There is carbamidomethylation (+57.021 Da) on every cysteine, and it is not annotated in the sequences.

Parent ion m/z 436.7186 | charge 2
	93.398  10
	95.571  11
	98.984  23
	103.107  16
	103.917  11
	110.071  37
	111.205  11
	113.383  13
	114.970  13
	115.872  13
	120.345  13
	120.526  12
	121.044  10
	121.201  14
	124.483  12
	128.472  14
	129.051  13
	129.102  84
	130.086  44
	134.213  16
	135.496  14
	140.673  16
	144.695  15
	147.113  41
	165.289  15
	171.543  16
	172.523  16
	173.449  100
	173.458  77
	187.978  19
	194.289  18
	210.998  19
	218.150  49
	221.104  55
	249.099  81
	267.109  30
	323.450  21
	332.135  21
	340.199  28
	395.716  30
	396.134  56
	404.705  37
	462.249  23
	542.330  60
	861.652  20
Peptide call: EHM(ox)LQAK (confidence 90%)
Modified residues: oxidation on M3; Elemental formula: C36H61N11O12S; Theoretical neutral mass: 871.4222 Da; Precursor mass error: +0.5 ppm; Explained intensity: 38%; Bond coverage: 3 of 6; Stretches of unproven order: E1-H2, M3-Q5
Annotated peaks:
110.071	immonium H
129.102	y1-H2O
130.086	y1-NH3
147.113	y1
218.150	y2
249.099	b2-H2O
267.109	b2
396.134	b3-H2O
542.330	y5-CH4SO

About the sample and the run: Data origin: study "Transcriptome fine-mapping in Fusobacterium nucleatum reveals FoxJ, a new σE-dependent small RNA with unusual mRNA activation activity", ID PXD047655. Sample source (organism): Fusobacterium nucleatum subsp. nucleatum ATCC 23726. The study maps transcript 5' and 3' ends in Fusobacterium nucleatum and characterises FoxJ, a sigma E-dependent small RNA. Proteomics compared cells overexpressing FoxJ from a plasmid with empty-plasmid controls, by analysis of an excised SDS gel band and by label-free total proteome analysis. Experimental condition: strain: ATCC 23726; material: cells; genome: NZ_CP028109.1. Protease: trypsin. For these measurements the instrument was Orbitrap Fusion and fragmentation was done by HCD.